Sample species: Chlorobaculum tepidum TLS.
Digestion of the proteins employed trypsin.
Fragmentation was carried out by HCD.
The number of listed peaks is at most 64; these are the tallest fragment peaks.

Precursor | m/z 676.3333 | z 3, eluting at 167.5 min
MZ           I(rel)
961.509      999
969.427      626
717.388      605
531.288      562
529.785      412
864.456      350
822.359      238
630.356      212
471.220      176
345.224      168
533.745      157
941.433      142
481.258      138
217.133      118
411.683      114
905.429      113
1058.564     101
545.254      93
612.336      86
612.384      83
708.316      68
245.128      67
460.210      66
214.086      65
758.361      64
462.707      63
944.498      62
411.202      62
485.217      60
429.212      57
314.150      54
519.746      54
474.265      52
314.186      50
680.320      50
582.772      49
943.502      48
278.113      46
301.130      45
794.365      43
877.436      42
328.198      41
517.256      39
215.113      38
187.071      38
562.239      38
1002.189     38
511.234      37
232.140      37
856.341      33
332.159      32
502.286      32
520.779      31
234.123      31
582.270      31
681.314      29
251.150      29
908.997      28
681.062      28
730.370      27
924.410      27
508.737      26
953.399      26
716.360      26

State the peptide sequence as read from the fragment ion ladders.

The precursor, m/z 676.3333 with charge state 3+, has neutral mass 2025.978 Da.

y ions, from the C-terminus, starting at water plus a proton (19.018):
y2 232.140: +213.122 = possibly G + R, or N + V
y3 345.224: +113.084 = L/I
y4 474.265: +129.041 = E
y5 531.288: +57.023 = G
y6 630.356: +99.068 = V
y7 717.388: +87.032 = S
y8 864.456: +147.068 = F
y9 961.509: +97.053 = P
y10 1058.564: +97.055 = P
From: last y ion; to: whole peptide (MH+); difference: 968.42 = unidentified residues

b ladder as read from the N-terminus, with a proton (1.007) as the base:
b? 545.254: +544.247 = unidentified residues
b? 708.316: +163.062 = Y
b? 822.359: +114.043 = N
b? 969.427: +147.068 = F

Result: {544.247}YNFPPFSVGEL{213.122}, incomplete where a mass is shown. L stands for leucine or isoleucine, which have the same mass.

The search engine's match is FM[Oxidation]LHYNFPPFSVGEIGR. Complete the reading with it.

544.247 = FM[Oxidation]LH (calculated 544.247)
213.122 = GR (calculated 213.123)
The peptide's calculated mass is 2025.977 Da.

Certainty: 99%
Interpreted peaks:
232.140 → y2
345.224 → y3
474.265 → y4
531.288 → y5
630.356 → y6
717.388 → y7
864.456 → y8
961.509 → y9
481.258 → y9++
1058.564 → y10
529.785 → y10++
545.254 → b4
708.316 → b5
822.359 → b6
411.683 → b6++
969.427 → b7
485.217 → b7++
533.745 → b8++
582.270 → b9++
215.113 → y2-NH3
328.198 → y3-NH3
943.502 → y9-H2O
520.779 → y10-H2O++
758.361 → b6-CH4SO
905.429 → b7-CH4SO
517.256 → a4
680.320 → a5
794.365 → a6
941.433 → a7
187.071 → GE internal
217.133 → FP-CO internal
245.128 → FP internal
251.150 → LH internal
278.113 → YN internal
301.130 → HY internal
314.150 → PFS-H2O internal
332.159 → PFS internal
429.212 → PPFS internal
562.239 → HYNF internal